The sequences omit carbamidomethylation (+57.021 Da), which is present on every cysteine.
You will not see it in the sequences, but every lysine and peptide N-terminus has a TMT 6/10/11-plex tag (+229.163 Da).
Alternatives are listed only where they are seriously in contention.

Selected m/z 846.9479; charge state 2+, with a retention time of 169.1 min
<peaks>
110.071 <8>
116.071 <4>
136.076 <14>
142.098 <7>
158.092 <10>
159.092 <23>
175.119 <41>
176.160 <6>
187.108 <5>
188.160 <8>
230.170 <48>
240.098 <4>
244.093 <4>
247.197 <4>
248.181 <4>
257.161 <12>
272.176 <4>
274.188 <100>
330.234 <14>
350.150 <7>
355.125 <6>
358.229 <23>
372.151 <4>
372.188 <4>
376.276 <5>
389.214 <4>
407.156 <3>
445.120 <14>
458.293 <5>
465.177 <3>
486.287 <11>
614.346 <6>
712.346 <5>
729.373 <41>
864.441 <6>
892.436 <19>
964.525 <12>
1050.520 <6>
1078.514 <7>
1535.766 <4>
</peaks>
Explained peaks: 136.076 = imm(Y), 158.092 = y1-NH3, 159.092 = imm(W), 175.119 = y1, 230.170 = intact tag, 244.093 = int. QD, 257.161 = y2-NH3, 274.188 = y2, 330.234 = a1, 350.150 = int. YW, 358.229 = b1, 372.151 = int. QQD, 372.188 = y3-NH3, 389.214 = y3, 407.156 = int. QDY, 458.293 = a2, 465.177 = int. DYW, 486.287 = b2, 614.346 = b3, 712.346 = b4-NH3, 729.373 = b4, 864.441 = a5, 892.436 = b5, 964.525 = y7, 1050.520 = a6, 1078.514 = b6
Call: QQQDYWLIDVR 0.99
Calculated mass: 1691.8834 Da
Precursor mass error: -1.3 ppm
Bonds covered: 9 of 10
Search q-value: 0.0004
From protein: Aminopeptidase N (ANPEP, P15144)
Protein's organism: Homo sapiens
Observed mass: 1691.881 Da
Order not fixed by the main ion series: none

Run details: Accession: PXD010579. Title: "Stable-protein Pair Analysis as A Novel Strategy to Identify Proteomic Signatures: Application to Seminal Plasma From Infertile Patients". organism=Homo sapiens. Experimental condition: material: seminal plasma. The protease used was trypsin. Acquired on LTQ Orbitrap Velos with HCD.